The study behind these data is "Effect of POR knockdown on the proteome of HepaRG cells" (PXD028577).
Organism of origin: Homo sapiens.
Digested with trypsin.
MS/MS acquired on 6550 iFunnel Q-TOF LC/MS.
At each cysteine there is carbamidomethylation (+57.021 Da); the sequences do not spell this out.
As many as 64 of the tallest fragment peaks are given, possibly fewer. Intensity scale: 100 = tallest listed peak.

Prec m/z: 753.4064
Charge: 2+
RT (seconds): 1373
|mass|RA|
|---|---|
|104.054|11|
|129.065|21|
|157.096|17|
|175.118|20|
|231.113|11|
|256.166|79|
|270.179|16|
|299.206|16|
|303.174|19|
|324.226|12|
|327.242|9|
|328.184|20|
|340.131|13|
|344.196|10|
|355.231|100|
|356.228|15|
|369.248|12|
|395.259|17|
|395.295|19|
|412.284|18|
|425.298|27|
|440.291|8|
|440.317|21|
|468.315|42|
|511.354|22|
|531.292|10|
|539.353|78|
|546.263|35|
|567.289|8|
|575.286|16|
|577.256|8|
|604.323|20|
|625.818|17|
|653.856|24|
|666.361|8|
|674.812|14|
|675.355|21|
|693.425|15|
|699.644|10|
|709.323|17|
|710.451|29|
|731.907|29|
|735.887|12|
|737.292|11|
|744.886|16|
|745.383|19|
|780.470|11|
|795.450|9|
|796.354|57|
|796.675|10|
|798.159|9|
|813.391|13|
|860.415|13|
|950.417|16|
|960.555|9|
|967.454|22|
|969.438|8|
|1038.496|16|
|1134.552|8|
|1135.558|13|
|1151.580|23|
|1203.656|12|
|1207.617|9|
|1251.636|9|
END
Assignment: GVVVLAK(+43.01)SYNEQR
Conf.: 90%
PTMs: carbamylation on K7
Formula: C65H108N20O21
Error: -1.0 ppm
Cleavages seen: 10 of 12
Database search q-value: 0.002
Neutral mass: 1504.798 Da
Peak assignments: 175.118 y1, 303.174 y2, 546.263 y4, 709.323 y5, 796.354 y6, 967.454 y7, 1038.496 y8, 1151.580 y9, 625.818 y10++, 675.355 y11++, 157.096 b2, 256.166 b3, 355.231 b4, 468.315 b5, 539.353 b6, 710.451 b7, 960.555 b9, 1203.656 b11, 666.361 b12++, 950.417 y7-NH3, 1134.552 y9-NH3, 567.289 y9-H2O++, 693.425 b7-NH3, 780.470 b8-NH3, 440.317 a5, 744.886 parent-NH3++, 356.228 internal LAK(+43.01), 745.383 parent-NH3++ isotope